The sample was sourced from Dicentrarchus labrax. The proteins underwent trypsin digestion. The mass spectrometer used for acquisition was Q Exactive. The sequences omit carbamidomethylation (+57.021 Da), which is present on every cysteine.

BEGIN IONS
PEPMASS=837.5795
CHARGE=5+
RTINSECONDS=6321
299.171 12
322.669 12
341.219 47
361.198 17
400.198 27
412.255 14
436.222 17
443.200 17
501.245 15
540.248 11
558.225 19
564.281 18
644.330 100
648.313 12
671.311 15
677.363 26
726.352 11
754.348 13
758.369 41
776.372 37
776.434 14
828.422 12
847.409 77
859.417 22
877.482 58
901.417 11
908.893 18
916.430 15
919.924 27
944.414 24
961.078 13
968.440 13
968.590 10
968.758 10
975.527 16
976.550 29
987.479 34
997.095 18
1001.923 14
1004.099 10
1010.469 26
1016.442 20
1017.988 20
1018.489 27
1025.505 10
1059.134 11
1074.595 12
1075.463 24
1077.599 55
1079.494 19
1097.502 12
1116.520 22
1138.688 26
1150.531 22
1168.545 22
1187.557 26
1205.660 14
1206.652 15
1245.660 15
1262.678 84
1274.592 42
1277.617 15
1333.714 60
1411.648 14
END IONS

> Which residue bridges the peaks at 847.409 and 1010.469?
The two peaks differ by 163.060; this matches tyrosine (Y), residue mass 163.063.

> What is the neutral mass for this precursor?
First m/z − 1.00728, then × 5: 4182.861 Da.

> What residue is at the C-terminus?
R (arginine).

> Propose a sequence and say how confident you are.
YVHTFGAAYSAIDGNRDPVFDAGSCTHSAEQTNPWWR, 99%

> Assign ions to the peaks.
322.669 = y4++; 361.198 = y2; 400.198 = b3; 443.200 = int. HTFG; 501.245 = b4; 540.248 = b10-H2O++; 644.330 = y4; 648.313 = b5; 758.369 = y5; 776.372 = b7; 847.409 = b8; 859.417 = y6; 908.893 = y15++; 919.924 = b17++; 944.414 = y16++; 987.479 = y7; 1001.923 = y17++; 1010.469 = b9; 1017.988 = b19++; 1018.489 = b19++ isotope; 1075.463 = y18++; 1079.494 = b10-H2O; 1097.502 = b10; 1116.520 = y8; 1150.531 = b11-H2O; 1168.545 = b11; 1187.557 = y9; 1274.592 = y10; 1411.648 = y11

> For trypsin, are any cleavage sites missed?
1, on the C-terminal side of R16.

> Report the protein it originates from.
Fucose binding lectin (B5AXH0), residues 36 to 72.

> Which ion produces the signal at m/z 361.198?
Identity of m/z 361.198: y2 - the last 2 residues (WR), charge 1+.

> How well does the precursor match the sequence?
Referenced to the computed m/z of 837.5806, the error is -1.3 ppm.